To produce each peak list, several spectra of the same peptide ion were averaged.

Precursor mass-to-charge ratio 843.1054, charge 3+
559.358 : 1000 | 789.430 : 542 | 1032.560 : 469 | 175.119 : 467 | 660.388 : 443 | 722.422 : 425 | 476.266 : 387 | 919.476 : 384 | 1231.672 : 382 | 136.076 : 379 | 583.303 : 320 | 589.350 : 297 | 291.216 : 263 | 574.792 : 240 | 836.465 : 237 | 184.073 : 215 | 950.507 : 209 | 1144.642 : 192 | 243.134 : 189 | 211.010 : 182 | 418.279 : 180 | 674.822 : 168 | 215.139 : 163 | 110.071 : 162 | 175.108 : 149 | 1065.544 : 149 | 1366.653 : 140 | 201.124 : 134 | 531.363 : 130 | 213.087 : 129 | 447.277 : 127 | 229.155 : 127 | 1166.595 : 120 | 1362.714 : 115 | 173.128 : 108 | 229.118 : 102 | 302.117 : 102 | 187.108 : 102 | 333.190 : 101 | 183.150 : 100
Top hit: [iTRAQ4plex]-TSLLYNNNTMSIIEEALMGIR (0.99)
PTMs: an iTRAQ 4-plex tag on the N-terminus | Calculated monoisotopic mass: 2526.2944 Da | Share of listed intensity explained: 63% | Protein's organism: Plasmodium falciparum
Peak assignments: 136.076 imm Y, 173.128 int. SL-CO, 175.119 y1, 201.124 int. SL, 215.139 int. IE-CO, 243.134 int. IE, 333.190 b2, 418.279 a3, 476.266 y4, 531.363 a4, 559.358 b4, 589.350 y5, 660.388 y6, 722.422 b5, 789.430 y7, 836.465 b6, 950.507 b7, 1144.642 y10, 1231.672 y11, 1362.714 y12, 1366.653 b11-NH3

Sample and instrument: The sample derives from Plasmodium falciparum. Precursor fragmentation: HCD.